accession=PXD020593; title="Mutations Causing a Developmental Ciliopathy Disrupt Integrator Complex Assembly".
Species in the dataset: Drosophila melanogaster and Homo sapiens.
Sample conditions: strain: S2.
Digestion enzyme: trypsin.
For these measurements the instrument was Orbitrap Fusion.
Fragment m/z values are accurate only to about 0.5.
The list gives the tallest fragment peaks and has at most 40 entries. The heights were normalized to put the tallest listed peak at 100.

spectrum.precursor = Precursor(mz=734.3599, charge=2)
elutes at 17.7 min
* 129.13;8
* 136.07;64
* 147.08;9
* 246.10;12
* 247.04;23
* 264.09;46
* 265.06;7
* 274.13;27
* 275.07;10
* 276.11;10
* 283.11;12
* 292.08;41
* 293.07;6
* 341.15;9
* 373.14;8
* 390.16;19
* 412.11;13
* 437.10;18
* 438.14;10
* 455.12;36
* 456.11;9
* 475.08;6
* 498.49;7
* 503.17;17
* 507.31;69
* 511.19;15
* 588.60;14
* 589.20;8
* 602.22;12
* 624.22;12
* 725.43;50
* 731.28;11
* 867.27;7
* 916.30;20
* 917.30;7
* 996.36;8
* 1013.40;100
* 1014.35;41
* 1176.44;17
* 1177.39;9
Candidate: QYYPGQEVINEK
Assignment confidence: 99%
Alternative assignments: none
PTMs: none
Chemical formula: C66H98N16O22
Matched intensity: 80%
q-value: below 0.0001
Organism: Drosophila melanogaster
Neutral mass: 1466.705 Da
Peak labels: Y immonium 136.07; y1 147.08; a2 264.09; b2-H2O 274.13; y2 276.11; b2 292.08; y3-NH3 373.14; y3 390.16; b3-H2O 437.10; b3 455.12; b3 isotope 456.11; y4 503.17; y9++ 507.31; y10++ 588.60; y5 602.22; precursor-H2O++ 725.43; y6 731.28; y8 916.30; y8 isotope 917.30; y9-NH3 996.36; y9 1013.40; y9 isotope 1014.35; y10 1176.44; y10 isotope 1177.39